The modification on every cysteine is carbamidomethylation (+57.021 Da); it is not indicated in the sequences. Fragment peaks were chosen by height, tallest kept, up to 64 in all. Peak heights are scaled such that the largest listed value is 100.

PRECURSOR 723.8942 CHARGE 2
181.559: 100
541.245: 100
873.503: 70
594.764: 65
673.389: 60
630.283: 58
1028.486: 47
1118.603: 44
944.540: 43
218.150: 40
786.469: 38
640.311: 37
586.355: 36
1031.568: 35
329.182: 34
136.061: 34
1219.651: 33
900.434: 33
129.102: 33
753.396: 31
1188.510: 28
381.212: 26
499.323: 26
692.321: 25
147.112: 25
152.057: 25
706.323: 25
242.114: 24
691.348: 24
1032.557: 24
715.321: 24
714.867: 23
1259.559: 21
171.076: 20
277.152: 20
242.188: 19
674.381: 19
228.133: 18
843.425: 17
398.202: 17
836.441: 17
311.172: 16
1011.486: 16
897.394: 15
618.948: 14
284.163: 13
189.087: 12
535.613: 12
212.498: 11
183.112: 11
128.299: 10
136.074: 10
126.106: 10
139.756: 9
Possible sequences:
1. GAVTSSASLSSPALAK - almost certain
Modified residues: none
Calculated mass: 1445.7726 Da
Precursor mass error: +0.9 ppm
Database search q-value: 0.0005
Taxon: Mus musculus
Termini: one end was not made by the enzyme
Order not fixed by the main ion series: G1-V3, P12-L14
Annotation: {"873.503": "y9", "673.389": "y7", "1118.603": "y12", "944.540": "y10", "218.150": "y2", "786.469": "y8", "586.355": "y6", "1031.568": "y11", "329.182": "b4", "1219.651": "y13", "129.102": "y1-H2O", "499.323": "y5", "147.112": "y1", "228.133": "b3", "843.425": "b10-H2O", "398.202": "b5-H2O", "311.172": "b4-H2O"}

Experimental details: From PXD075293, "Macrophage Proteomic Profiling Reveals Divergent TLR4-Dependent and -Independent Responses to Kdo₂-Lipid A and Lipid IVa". The sample comes from Mus musculus. Immortalized mouse bone-marrow-derived macrophages were stimulated with hexa-acylated Kdo2-lipid A or tetra-acylated lipid IVa extracellularly, by transfection, or by Pam3CSK4 priming followed by transfection (non-canonical inflammasome stimulation), and profiled by label-free proteomics. These runs are a pilot comparing acyloxyacyl hydrolase (AOAH) knockout and wild-type macrophages under double stimulation with Kdo2-lipid A. Conditions of this sample: strain: immortalized bone-marrow-derived macrophages (iBMDM); material: cells; genotype: wild type; treatment: Pam3CSK4 priming then transfected Kdo2-lipid A (double stimulation); time: 6 h priming then 24 h transfection. Digested with trypsin. Data were collected with HCD fragmentation on LTQ Orbitrap Elite.